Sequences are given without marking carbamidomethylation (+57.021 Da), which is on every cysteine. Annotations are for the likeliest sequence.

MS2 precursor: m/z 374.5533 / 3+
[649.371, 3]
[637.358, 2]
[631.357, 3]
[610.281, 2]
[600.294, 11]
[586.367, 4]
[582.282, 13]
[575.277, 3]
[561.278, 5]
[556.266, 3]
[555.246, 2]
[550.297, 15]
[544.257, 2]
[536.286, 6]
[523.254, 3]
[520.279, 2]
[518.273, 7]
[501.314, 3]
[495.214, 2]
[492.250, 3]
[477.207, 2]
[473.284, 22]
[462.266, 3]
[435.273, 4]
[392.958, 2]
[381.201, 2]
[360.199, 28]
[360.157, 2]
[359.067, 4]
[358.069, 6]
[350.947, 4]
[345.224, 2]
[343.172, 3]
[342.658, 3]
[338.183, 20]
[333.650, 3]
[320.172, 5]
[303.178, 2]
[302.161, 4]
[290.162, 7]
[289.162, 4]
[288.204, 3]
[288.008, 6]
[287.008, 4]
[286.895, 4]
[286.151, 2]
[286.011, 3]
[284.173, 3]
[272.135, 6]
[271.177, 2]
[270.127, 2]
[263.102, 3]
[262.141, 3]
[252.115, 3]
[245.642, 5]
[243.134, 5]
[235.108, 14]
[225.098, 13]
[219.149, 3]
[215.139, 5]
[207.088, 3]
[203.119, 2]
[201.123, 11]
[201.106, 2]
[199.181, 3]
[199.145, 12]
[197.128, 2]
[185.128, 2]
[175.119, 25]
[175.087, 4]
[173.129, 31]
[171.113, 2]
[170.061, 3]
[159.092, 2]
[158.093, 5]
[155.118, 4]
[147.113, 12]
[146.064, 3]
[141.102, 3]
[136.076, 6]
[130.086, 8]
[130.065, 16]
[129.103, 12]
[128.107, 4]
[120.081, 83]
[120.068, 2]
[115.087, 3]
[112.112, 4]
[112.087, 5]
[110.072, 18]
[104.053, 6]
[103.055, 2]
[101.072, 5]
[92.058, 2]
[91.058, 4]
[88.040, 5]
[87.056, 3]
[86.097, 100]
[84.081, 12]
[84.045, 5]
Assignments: 86.097 -> L/I immonium, 87.056 -> N immonium, 110.072 -> H immonium, 112.087 -> R-NH3 immonium, 158.093 -> y_1-NH3, 175.119 -> y_1, 207.088 -> b_2-H2O, 225.098 -> b_2, 272.135 -> y_2-NH3, 289.162 -> y_2, 320.172 -> b_3-H2O, 338.183 -> b_3, 343.172 -> y_3-NH3, 360.199 -> y_3, 473.284 -> y_4, 518.273 -> b_5-H2O, 536.286 -> b_5, 586.367 -> y_5, 631.357 -> b_6-H2O, 649.371 -> b_6
Leading candidate: HSIPTLLANR [99%]
Modified residues: none
Elemental formula: C49H84N16O14
Monoisotopic mass: 1120.6353 Da
Error: +2.5 ppm
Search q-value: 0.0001
Observed mass: 1120.638 Da

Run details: The protein sample was treated with trypsin for digestion. Fragmentation: HCD.